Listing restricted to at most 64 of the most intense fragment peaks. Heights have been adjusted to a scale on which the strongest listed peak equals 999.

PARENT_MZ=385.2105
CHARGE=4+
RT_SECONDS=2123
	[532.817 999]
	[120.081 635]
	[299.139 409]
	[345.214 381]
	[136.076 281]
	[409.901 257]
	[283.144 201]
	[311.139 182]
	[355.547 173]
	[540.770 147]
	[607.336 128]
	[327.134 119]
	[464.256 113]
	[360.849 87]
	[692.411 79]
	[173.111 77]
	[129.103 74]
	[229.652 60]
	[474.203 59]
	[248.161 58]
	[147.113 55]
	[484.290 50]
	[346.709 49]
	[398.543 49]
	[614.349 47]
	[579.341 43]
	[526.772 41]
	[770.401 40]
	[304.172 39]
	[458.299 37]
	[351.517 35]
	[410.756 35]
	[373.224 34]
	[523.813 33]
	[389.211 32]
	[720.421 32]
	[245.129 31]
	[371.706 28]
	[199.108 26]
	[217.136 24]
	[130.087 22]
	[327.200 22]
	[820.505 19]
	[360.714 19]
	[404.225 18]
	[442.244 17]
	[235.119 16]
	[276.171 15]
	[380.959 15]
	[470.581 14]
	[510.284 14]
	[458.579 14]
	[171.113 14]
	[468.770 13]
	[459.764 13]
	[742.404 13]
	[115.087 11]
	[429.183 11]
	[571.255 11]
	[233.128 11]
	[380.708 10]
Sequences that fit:
* FYYPFKPHLPTK (0.99)
Modifications: none; Molecular formula: C79H108N16O16; Intensity explained: 92%; Neutral mass: 1536.813 Da; Stretches of unproven order: P7-H8
Ions assigned:
120.081,imm. F
129.103,y1-H2O
130.087,y1-NH3
136.076,imm. Y
147.113,y1
171.113,internal PT-CO
173.111,y3²⁺
199.108,internal PT
229.652,y4²⁺
235.119,internal PH
245.129,internal PF
248.161,y2
276.171,internal FK
283.144,a2
299.139,internal YY-CO
311.139,b2
327.134,internal YY
327.200,y3-H2O
345.214,y3
346.709,y6²⁺
355.547,y9³⁺
360.849,b8³⁺
373.224,internal PFK
380.708,parent-H2O⁴⁺
380.959,parent-NH3⁴⁺
398.543,b9³⁺
409.901,y10³⁺
410.756,y7²⁺
458.299,y4
464.256,y11³⁺
474.203,b3
484.290,y8²⁺
510.284,internal FKPH
523.813,y9-H2O²⁺
532.817,y9²⁺
540.770,b8²⁺
571.255,b4
607.336,internal PFKPH
614.349,y10²⁺
692.411,y6
720.421,internal PFKPHL
820.505,y7

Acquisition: The sample: run type: standard. These are HCD spectra. No biological sample was used; the peptides were synthesised.